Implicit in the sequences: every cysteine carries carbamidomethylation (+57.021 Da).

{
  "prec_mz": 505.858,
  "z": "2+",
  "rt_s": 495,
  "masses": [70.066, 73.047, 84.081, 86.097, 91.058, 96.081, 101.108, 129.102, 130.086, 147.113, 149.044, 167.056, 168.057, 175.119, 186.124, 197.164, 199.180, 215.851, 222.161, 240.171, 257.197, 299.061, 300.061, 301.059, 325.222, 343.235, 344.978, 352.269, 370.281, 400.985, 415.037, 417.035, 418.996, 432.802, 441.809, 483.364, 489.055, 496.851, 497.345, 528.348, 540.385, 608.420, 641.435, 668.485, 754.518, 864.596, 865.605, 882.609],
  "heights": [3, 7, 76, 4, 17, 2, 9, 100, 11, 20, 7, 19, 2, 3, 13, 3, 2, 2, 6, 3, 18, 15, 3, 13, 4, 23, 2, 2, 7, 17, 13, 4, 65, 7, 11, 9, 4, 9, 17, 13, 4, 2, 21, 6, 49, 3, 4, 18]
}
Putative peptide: KKLIGKPVK (99%)
Modifications: none
Elemental formula: C48H91N13O10
Monoisotopic mass: 1009.7012 Da
Share of listed intensity explained: 67%
Backbone bonds with an ion: 7 of 8
Order taken from the database: P7-V8
Peak identities: 70.066: imm(P) | 84.081: imm(K-NH3) | 86.097: imm(L/I) | 101.108: a1 | 129.102: y1-H2O | 130.086: y1-NH3 | 147.113: y1 | 240.171: b2-NH3 | 257.197: b2 | 325.222: y3-H2O | 343.235: y3 | 352.269: b3-H2O | 370.281: b3 | 432.802: b8^2+ | 441.809: y8^2+ | 483.364: b4 | 496.851: parent-H2O^2+ | 497.345: parent-NH3^2+ | 528.348: y5 | 540.385: b5 | 641.435: y6 | 668.485: b6 | 754.518: y7 | 864.596: b8 | 865.605: b8 isotope | 882.609: y8

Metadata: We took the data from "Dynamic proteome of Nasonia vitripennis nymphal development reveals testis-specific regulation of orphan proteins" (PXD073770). The origin of the sample is Nasonia vitripennis. Enzyme: trypsin. Source instrument: Q Exactive HF.